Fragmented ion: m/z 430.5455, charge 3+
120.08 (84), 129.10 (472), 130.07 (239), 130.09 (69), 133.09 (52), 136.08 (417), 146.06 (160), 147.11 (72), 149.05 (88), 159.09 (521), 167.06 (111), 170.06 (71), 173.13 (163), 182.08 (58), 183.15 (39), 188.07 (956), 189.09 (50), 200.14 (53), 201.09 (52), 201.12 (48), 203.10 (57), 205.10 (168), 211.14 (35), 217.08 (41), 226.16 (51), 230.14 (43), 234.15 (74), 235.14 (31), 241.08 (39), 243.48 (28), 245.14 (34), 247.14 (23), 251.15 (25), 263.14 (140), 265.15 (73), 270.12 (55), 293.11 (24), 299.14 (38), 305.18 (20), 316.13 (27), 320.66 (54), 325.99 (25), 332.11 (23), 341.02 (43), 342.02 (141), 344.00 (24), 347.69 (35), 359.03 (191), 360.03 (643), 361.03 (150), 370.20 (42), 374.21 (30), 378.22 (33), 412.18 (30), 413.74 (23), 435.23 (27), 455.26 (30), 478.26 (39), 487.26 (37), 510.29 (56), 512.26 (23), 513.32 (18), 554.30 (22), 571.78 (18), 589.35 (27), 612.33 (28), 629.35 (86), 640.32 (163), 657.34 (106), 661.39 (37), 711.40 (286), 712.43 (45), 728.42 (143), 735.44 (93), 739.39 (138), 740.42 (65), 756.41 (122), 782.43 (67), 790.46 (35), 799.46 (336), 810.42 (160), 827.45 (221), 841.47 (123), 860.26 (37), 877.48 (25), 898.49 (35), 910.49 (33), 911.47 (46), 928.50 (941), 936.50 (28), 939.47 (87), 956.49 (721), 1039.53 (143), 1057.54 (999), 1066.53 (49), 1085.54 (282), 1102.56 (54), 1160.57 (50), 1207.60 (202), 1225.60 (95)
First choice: SERRQVAEEW (very strong)
Chemical formula: C54H84N18O19 | Organism: Homo sapiens | Observed mass: 1288.615 Da | Order not fixed by the main ion series: S1-E2
Marked peaks: 159.09 imm. W; 189.09 a2; 205.10 y1; 217.08 b2; 265.15 b4++; 316.13 y2-H2O; 320.66 b5-NH3++; 370.20 b6-NH3++; 512.26 b4-NH3; 629.35 a5; 640.32 b5-NH3; 657.34 b5; 728.42 a6; 739.39 b6-NH3; 756.41 b6; 799.46 a7; 810.42 b7-NH3; 827.45 b7; 928.50 a8; 939.47 b8-NH3; 956.49 b8; 1057.54 a9; 1085.54 b9

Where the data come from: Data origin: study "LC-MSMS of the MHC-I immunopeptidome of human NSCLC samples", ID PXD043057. The biological material was derived from Homo sapiens. Undigested sample; no protease applied. Instrument: orbitrap.